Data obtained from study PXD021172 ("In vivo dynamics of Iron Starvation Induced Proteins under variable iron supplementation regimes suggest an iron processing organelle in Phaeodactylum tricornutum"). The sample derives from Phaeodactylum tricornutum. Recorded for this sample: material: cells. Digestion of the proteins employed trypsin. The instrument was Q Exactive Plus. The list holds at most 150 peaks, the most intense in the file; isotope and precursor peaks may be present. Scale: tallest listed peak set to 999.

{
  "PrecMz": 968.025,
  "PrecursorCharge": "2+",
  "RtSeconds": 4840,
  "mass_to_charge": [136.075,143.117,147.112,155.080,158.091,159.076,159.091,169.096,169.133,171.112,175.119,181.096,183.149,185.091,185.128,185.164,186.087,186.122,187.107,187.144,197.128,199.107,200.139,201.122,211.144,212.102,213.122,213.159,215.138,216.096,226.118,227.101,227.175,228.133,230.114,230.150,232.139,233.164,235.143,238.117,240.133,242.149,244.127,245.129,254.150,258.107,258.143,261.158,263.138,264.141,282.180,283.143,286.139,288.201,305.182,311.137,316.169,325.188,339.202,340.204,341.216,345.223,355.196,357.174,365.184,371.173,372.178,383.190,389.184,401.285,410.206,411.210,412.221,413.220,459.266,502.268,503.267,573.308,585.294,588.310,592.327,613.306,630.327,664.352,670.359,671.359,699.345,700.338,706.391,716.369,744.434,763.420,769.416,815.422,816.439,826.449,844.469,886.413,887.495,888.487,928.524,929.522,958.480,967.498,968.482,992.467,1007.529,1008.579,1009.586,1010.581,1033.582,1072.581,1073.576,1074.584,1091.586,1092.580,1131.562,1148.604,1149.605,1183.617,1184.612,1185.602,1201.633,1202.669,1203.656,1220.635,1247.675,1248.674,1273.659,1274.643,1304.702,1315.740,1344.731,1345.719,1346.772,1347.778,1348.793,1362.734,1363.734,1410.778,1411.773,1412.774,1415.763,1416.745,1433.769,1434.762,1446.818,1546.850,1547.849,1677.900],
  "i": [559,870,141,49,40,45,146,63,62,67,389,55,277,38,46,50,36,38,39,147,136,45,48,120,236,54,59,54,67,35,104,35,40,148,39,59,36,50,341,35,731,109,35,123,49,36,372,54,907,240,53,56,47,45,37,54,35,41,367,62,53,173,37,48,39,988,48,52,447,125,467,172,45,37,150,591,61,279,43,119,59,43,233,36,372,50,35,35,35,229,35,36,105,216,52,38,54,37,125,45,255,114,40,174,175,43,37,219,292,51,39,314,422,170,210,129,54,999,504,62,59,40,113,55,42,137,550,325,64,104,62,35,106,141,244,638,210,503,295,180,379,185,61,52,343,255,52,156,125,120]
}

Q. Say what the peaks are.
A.
immonium Y 136.075
a1 143.117
y1-NH3 158.091
b1 171.112
y1 175.119
a2 230.150
b2-H2O 240.133
b2 258.143
y2 288.201
int LVQ 341.216
y3 345.223
int VQE 357.174
y4 459.266
y5 588.310
b6-H2O 670.359
b6-H2O isotope 671.359
y6-NH3 699.345
y6 716.369
b7-H2O 769.416
y7 815.422
b8-H2O 826.449
b8 844.469
y8 928.524
y8 isotope 929.522
b9 1007.529
y9-H2O 1073.576
y9-H2O isotope 1074.584
y9 1091.586
y9 isotope 1092.580
y10-NH3 1131.562
y10 1148.604
y10 isotope 1149.605
y11 1247.675
y11 isotope 1248.674
b13-CH4SO 1412.774
y15 1677.900

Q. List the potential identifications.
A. [Carbamidomethyl]-ISM[Oxidation]LAVVGYLVQENGIR
Est. probability: 85%
Could also be: other, 15%

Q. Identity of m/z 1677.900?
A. The signal at m/z 1677.900 is annotated y15: the last 15 residues (MLAVVGYLVQENGIR), charge 1+.

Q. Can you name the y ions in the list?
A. y1, y2, y3, y4, y5, y6, y7, y8, y9, y10, y11 and y15.

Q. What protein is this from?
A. Fucoxanthin-chlorophyll a-c binding protein F, chloroplastic (FCPF, Q41094), residues 73 to 89; number of other genes with the same peptide: 1.